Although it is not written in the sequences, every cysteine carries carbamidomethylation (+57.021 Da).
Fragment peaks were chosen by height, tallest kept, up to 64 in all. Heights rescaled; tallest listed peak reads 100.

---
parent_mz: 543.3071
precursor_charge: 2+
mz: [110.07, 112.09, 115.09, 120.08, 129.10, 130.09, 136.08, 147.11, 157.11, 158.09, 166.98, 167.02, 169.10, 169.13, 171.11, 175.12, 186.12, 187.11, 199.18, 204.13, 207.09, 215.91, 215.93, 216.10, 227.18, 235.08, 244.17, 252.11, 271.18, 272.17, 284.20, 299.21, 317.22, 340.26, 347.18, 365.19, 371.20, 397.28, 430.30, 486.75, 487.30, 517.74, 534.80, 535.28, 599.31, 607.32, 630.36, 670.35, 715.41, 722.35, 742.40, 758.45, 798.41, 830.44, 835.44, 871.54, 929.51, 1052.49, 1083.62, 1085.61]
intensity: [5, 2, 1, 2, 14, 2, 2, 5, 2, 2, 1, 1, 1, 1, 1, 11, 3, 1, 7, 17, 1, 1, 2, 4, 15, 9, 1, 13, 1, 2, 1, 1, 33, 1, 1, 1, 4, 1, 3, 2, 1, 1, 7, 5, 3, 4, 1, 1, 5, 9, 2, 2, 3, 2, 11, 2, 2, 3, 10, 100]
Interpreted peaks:
175.12: y1
487.30: y4
715.41: y6
830.44: y7
929.51: y8
371.20: b3
599.31: b5
670.35: b6
798.41: b7
157.11: y1-H2O
158.09: y1-NH3
271.18: y2-NH3
534.80: p-NH3++
1085.61: p
112.09: imm. R-NH3
Peptide matches:
* RVDVEAQLR (90%)
Mass error: +0.7 ppm; Share of listed intensity explained: 41%; Bonds covered: 7 of 8; From protein: Cell division cycle 5-like protein (LOC100830760, I1IIB3); Position in protein: 250-258; Observed mass: 1084.600 Da

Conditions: This one is from Brachypodium distachyon. Recorded for this sample: material: leaf; health: healthy; extract: co-immunoprecipitation eluate, in-gel trypsin digest. Digestion: trypsin. Instrument | Q Exactive HF. The peak lists were processed by MaxQuant, which moves fragments of known charge to their 1+ m/z.